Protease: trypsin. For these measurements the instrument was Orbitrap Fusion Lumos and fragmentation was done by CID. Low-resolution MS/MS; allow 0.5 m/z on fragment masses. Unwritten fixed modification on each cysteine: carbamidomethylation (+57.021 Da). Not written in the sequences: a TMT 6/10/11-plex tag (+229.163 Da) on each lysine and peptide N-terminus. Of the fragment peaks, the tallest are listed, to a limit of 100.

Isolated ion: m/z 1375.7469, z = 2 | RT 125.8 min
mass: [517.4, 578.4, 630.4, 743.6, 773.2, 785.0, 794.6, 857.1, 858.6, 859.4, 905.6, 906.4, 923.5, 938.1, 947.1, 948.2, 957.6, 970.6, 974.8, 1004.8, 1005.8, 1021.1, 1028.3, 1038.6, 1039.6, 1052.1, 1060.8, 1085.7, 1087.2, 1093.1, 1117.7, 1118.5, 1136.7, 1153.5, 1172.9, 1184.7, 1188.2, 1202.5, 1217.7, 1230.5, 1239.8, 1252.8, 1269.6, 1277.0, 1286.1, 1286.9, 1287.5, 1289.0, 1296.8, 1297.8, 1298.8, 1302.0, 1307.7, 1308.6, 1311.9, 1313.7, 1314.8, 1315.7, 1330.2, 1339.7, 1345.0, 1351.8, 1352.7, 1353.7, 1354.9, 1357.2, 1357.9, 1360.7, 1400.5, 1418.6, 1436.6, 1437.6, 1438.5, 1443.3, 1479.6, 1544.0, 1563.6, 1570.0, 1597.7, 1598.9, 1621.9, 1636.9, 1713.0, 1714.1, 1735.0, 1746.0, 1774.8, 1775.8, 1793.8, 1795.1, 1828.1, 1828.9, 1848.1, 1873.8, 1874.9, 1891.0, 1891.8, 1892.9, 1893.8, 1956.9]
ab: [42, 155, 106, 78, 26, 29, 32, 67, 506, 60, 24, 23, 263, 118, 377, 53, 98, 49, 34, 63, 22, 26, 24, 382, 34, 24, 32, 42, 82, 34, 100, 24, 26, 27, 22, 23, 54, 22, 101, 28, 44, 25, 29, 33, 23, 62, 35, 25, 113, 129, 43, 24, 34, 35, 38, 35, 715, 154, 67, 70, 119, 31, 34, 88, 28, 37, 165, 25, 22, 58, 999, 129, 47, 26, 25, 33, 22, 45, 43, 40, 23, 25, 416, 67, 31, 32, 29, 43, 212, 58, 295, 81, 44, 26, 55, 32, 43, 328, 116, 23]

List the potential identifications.
  SSILLDVKPWDDETDMAK - 99%

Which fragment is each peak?
y3 at 578.4, y6 at 923.5, y7 at 1038.6, y8 at 1153.5, y9 at 1339.7, y10 at 1436.6, y11 at 1793.8, y12 at 1892.9, y12++ at 947.1, y15++ at 1117.7, y17++ at 1217.7, b3 at 517.4, b4 at 630.4, b5 at 743.6, b6 at 858.6, b7 at 957.6, b8 at 1314.8, b11 at 1713.0, b12 at 1828.1, b15++ at 1087.2, y10-H2O at 1418.6, y12-H2O at 1874.9, y12-H2O++ at 938.1, b8-H2O at 1296.8, b8-NH3 at 1297.8, a8 at 1286.9, a10 at 1570.0, b6 isotope at 859.4, y7 isotope at 1039.6, b8-NH3 isotope at 1298.8, b8 isotope at 1315.7, y10 isotope at 1437.6, b11 isotope at 1714.1, b12 isotope at 1828.9, y12 isotope at 1893.8